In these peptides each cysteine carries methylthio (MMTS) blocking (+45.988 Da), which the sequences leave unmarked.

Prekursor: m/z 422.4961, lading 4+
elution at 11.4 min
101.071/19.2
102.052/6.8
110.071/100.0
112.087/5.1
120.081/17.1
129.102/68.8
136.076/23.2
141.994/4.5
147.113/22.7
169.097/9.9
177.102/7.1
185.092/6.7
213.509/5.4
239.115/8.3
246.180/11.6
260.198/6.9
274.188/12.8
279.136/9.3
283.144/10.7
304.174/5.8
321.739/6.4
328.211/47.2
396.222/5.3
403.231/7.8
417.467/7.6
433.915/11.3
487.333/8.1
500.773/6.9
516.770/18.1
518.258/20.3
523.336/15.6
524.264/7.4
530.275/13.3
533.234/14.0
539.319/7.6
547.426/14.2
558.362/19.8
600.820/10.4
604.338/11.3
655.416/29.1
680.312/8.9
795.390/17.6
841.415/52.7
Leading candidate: KVSTGHLATHPAVQLK
Match probability: 0.90
Mods: none
Calculated monoisotopic mass: 1685.9577 Da
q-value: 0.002
Stretches of unproven order: K1-H6, L7-H10
Explained peaks:
ion	m/z
imm H	110.071
y1-H2O	129.102
y6 2+	328.211
y6	655.416
y1	147.113
y5	558.362
imm Q	101.071
b13 3+	433.915
b12 2+	600.820
y10 2+	539.319
y2	260.198
internal PAVQ	396.222

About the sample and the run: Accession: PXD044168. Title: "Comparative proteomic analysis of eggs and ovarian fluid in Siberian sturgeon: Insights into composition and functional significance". The sample originates from Acipenser baerii. The digest was prepared with trypsin. Measurements were performed with Orbitrap Exploris 480 as the instrument.